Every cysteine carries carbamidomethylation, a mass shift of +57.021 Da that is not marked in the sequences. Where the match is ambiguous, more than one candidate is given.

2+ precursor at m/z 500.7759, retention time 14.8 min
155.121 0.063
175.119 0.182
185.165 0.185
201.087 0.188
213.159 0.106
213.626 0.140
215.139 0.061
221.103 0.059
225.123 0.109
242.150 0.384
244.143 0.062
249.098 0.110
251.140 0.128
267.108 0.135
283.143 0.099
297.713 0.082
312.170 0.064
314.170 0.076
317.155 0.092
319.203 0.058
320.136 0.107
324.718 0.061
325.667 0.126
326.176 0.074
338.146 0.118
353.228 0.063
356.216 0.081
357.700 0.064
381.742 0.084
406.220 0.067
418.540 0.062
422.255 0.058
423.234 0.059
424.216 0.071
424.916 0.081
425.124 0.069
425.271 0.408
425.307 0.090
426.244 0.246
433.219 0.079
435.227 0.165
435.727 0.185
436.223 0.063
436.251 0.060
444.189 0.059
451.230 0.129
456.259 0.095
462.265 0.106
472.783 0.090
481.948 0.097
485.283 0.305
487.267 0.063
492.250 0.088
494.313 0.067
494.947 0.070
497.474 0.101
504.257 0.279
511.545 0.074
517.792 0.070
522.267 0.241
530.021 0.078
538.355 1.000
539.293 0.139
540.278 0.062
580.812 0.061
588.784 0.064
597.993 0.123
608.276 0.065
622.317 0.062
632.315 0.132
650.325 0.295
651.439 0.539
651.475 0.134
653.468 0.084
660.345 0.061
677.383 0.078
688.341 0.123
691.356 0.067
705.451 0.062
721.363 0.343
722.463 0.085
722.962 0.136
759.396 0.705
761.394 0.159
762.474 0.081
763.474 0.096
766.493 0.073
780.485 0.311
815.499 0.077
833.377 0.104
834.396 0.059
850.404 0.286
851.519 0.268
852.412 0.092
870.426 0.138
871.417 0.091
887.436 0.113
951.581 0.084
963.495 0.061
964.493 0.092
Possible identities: none found

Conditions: Taxon: Homo sapiens. Sample details: treatment: vehicle (DMSO). Protease used: trypsin. MS/MS on Orbitrap Fusion Lumos, fragmentation by HCD.